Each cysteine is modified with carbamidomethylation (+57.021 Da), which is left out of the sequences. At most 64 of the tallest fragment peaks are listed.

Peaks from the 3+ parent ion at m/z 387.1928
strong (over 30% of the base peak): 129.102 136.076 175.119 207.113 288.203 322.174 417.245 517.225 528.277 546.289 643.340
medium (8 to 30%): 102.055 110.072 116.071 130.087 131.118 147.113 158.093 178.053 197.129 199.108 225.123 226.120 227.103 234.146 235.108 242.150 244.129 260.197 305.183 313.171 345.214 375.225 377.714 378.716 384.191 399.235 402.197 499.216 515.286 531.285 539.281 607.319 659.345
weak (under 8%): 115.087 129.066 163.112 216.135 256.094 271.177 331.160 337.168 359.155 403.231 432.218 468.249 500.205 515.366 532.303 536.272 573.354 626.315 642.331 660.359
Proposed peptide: KDSADPEEIR
Certainty: 0.99
PTMs: none; Monoisotopic mass: 1158.5517 Da; Mass error: +4.2 ppm; Matched intensity: 54%; Neutral mass: 1158.557 Da; Order not fixed by the main ion series: K1-D2
Fragment annotation:
ion	m/z
imm E	102.055
y1-NH3	158.093
y1	175.119
a2	216.135
b2-H2O	226.120
b2-NH3	227.103
b2	244.129
y2-NH3	271.177
y2	288.203
y5-H2O++	313.171
y5++	322.174
b3	331.160
b4-H2O	384.191
y3-H2O	399.235
b4	402.197
y3	417.245
b5-H2O	499.216
b5	517.225
y4-H2O	528.277
y4	546.289
y5-NH3	626.315
y5	643.340

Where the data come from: For digestion, trypsin was used. Spectra were acquired by HCD fragmentation; the instrument was Q Exactive.